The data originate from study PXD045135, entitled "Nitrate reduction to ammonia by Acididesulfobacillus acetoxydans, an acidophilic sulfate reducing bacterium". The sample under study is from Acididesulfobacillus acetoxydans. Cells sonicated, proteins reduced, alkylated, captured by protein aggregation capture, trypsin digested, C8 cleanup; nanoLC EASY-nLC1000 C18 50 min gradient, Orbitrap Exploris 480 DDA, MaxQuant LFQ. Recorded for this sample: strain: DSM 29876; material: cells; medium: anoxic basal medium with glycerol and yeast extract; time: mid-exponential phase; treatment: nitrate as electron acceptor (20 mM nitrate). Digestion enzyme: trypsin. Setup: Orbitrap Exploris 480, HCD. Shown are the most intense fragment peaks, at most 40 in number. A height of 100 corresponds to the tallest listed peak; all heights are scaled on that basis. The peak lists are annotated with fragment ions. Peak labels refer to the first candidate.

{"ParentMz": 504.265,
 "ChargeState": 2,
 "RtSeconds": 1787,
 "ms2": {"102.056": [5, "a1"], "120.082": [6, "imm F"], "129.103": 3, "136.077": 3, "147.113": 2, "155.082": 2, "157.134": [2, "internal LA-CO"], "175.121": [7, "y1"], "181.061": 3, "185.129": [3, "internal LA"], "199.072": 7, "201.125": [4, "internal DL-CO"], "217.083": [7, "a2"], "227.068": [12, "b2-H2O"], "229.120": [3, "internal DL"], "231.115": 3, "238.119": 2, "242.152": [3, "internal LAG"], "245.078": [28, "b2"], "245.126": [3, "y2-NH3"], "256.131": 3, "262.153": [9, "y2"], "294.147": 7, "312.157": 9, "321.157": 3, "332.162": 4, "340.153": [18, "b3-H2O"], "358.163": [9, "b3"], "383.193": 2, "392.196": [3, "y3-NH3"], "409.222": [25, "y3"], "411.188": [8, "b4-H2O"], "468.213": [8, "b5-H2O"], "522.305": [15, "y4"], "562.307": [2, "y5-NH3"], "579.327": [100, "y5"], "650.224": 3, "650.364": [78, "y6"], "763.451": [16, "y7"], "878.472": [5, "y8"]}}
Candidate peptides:
* EDLAGLFSR 99%
PTMs: none; Molecular formula: C44H70N12O15; Matched intensity: 87%; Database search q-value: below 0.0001; From protein: Sulphite reductase, subunit A (DEACI_4025, A0A8S0WIA2); Location: 172-180